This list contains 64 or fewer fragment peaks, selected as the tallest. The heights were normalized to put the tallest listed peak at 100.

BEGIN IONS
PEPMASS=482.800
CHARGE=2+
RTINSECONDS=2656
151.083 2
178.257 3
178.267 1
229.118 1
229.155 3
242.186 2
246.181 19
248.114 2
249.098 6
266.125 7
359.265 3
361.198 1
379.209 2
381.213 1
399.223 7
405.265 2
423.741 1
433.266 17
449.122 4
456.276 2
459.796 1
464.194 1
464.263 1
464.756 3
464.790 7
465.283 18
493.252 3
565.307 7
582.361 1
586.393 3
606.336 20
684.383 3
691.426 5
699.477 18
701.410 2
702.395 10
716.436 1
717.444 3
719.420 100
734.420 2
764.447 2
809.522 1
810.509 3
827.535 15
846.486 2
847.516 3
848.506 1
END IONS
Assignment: HQINLIKV
Confidence: very high, 99%
Share of listed intensity explained: 71% | Cleavages seen: 7 of 7 | Protein's organism: Homo sapiens | Residues the ladder does not order: none
Peak assignments:
m/z 229.155: y2-17
m/z 242.186: int(IK)
m/z 246.181: y2
m/z 248.114: b2-18
m/z 249.098: b2-17
m/z 266.125: b2
m/z 359.265: y3
m/z 361.198: b3-18
m/z 379.209: b3
m/z 493.252: b4
m/z 586.393: y5
m/z 606.336: b5
m/z 691.426: a6
m/z 699.477: y6
m/z 701.410: b6-18
m/z 702.395: b6-17
m/z 719.420: b6
m/z 810.509: y7-17
m/z 827.535: y7
m/z 847.516: b7

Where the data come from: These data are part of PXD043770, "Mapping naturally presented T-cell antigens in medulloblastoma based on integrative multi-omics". organism=Homo sapiens. Recorded for this sample: material: brain tumor tissue; clinical group: medulloblastoma; extract: HLA class I immunoprecipitation (W6/32). Protease treatment was omitted before the peptides were measured. Instrument: Orbitrap Fusion Lumos, CID.